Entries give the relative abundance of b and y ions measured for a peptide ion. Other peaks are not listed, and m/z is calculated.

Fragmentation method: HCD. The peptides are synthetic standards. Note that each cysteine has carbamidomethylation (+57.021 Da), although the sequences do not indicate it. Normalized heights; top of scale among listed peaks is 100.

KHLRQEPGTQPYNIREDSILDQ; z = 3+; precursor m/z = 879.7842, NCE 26
147.076,89 y1
262.103,91 y2
375.187,27 y3
396.727,11 b6++
524.288,26 b9++
588.318,100 b10++
731.862,15 y12++
792.448,24 b6
923.453,11 y16++
974.511,8 b16++
1032.025,22 b17++
1075.541,23 b18++
1132.083,85 b19++
1175.628,24 b10
1188.625,89 b20++
1202.601,12 y10
1246.138,46 b21++
1255.125,18 y21++
1462.717,22 y12

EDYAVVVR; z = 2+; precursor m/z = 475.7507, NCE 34
175.119,53 y1
245.077,27 b2
274.187,24 y2
373.256,90 y3
408.140,6 b3
411.229,3 y7++
472.324,100 y4
543.361,82 y5
706.425,34 y6
821.452,11 y7

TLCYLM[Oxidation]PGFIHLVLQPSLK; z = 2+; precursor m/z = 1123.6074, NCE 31
147.113,5 y1
215.139,15 b2
260.197,6 y2
347.229,4 y3
375.170,37 b3
444.282,100 y4
538.233,19 b4
572.340,6 y5
651.317,15 b5
685.424,24 y6
724.935,6 y13++
784.493,15 y7
798.352,5 b6
897.577,7 y8
1016.542,7 y17++
1034.636,27 y9
1448.862,79 y13

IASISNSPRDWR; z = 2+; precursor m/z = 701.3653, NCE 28
175.119,4 y1
185.128,2 b2
272.160,1 b3
361.198,100 y2
476.225,1 y3
609.305,2 y10++
644.823,2 y11++
729.379,1 y5
926.505,1 b9
1041.532,72 b10
1227.612,1 b11

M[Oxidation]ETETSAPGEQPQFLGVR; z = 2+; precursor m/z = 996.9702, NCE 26
175.119,3 y1
274.187,1 y2
277.085,11 b2
331.209,8 y3
378.133,6 b3
444.293,3 y4
507.176,6 b4
591.361,3 y5
608.223,6 b5
614.328,6 y11++
649.846,2 y12++
695.255,3 b6
719.420,1 y6
766.292,8 b7
816.473,22 y7
944.531,9 y8
1049.409,1 b10
1073.574,2 y9
1130.595,3 y10
1177.468,2 b11
1227.648,100 y11
1298.685,14 y12
1385.717,13 y13
1486.765,9 y14
1549.647,1 b14
1615.807,3 y15
1662.732,1 b15
1818.821,1 b17

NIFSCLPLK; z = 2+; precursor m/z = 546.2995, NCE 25
147.113,2 y1
228.134,30 b2
260.197,1 y2
357.250,10 y3
359.202,1 y6++
375.203,5 b3
432.736,3 y7++
462.235,1 b4
470.334,2 y4
489.278,1 y8++
622.265,1 b5
630.364,5 y5
717.396,21 y6
735.349,1 b6
832.402,1 b7
864.465,100 y7
945.486,1 b8
977.549,1 y8

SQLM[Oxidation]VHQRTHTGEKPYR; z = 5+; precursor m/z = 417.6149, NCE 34
175.119,25 y1
216.098,14 b2
218.121,24 y3++
282.169,2 y4++
329.182,1 b3
338.182,27 y2
346.690,1 y5++
375.201,6 y6++
415.555,2 y10+++
425.725,9 y7++
435.235,100 y3
458.241,9 y11+++
494.254,2 y8++
498.756,1 b8++
503.927,41 y12+++
536.950,15 y13+++
544.778,1 y9++
563.330,13 y4
575.286,2 b5
585.962,7 y14+++
622.828,5 y10++
668.333,3 b11++
686.858,20 y11++
692.373,4 y5
749.394,13 y6
755.387,13 y12++
804.921,1 y13++
850.442,8 y7
987.501,1 y8

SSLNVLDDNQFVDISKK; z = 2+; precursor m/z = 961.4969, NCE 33
147.113,12 y1
175.071,17 b2
275.208,17 y2
288.155,13 b3
362.240,51 y3
402.198,86 b4
475.324,46 y4
501.267,66 b5
590.351,66 y5
597.312,9 y10++
614.351,11 b6
654.825,2 y11++
689.419,24 y6
711.367,13 y12++
760.901,7 y13++
817.923,9 y14++
836.488,33 y7
874.465,7 y15++
917.981,2 y16++
964.546,11 y8
1078.589,33 y9
1086.506,5 b10
1193.616,38 y10
1308.643,95 y11
1421.727,100 y12
1520.796,17 y13
1634.838,5 y14

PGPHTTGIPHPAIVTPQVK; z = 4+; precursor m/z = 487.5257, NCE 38
147.113,81 y1
155.081,24 b2
195.100,8 b4++
236.150,8 y4++
245.624,9 b5++
246.181,26 y2
252.134,5 b3
324.659,7 b7++
332.507,9 b10+++
374.240,6 y3
381.201,15 b8++
388.537,7 b12+++
389.193,15 b4
426.231,17 b13+++
429.727,7 b9++
471.293,100 y4
476.795,6 y9++
498.257,30 b10++
572.340,28 y5
582.301,35 b12++
593.851,6 y11++
638.844,23 b13++
648.310,23 b7
671.409,19 y6
688.378,8 b14++
761.394,50 b8
784.493,22 y7
855.530,18 y8
858.447,9 b9
952.583,32 y9
995.506,7 b10
1186.694,5 y11

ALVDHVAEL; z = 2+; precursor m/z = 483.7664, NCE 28
132.102,71 y1
185.128,71 b2
261.145,7 y2
399.224,4 b4
448.248,7 y8++
536.283,19 b5
568.309,9 y5
635.351,37 b6
683.336,21 y6
706.388,59 b7
782.404,100 y7
835.431,77 b8
895.488,9 y8

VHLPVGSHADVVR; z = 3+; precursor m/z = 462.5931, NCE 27
175.119,4 y1
237.135,52 b2
274.187,1 y2
348.693,6 y6++
350.219,31 b3
373.256,6 y3
392.209,2 y7++
414.230,4 b8++
420.720,10 y8++
449.748,1 b9++
470.254,9 y9++
488.283,7 y4
507.262,1 b10++
518.780,100 y10++
556.796,1 b11++
559.320,15 y5
575.322,57 y11++
603.361,1 b6
643.852,1 y12++
690.393,2 b7
696.379,6 y6
783.411,3 y7
840.432,17 y8
939.501,7 y9
1036.553,4 y10

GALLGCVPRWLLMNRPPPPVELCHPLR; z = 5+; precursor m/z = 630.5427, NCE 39
129.066,14 b2
175.119,48 y1
193.132,2 y3++
242.150,59 b3
261.661,15 y4++
288.203,9 y2
341.676,8 y5++
355.234,3 b4
385.256,100 y3
398.218,5 y6++
462.740,2 y7++
522.315,47 y4
560.800,4 y9++
561.303,4 y14+++
609.327,12 y10++
657.853,5 y11++
682.345,49 y5
706.379,7 y12++
742.399,2 y18+++
795.429,28 y6
826.784,4 y20+++
841.451,6 y14++
906.972,4 y15++
924.472,33 y7
932.157,11 y23+++
963.514,4 y16++
1023.540,9 y8
1120.593,12 y9
1217.646,7 y10
1314.699,2 y11
1411.751,7 y12

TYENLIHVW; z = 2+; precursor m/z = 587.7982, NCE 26
205.097,14 y1
265.118,59 b2
304.166,9 y2
334.200,1 y5++
394.161,12 b3
436.219,5 b7++
441.224,34 y3
455.743,2 y7++
485.753,3 b8++
508.204,5 b4
537.274,13 y8++
554.309,27 y4
621.288,9 b5
667.393,10 y5
734.372,3 b6
781.436,33 y6
871.431,7 b7
910.478,100 y7
970.499,8 b8
1073.542,6 y8

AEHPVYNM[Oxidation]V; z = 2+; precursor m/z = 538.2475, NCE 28
118.086,10 y1
201.087,5 b2
265.122,25 y2
338.146,58 b3
379.165,6 y3
406.190,40 b7++
479.708,52 b8++
534.267,23 b5
697.330,26 b6
738.349,7 y6
811.373,100 b7
958.409,42 b8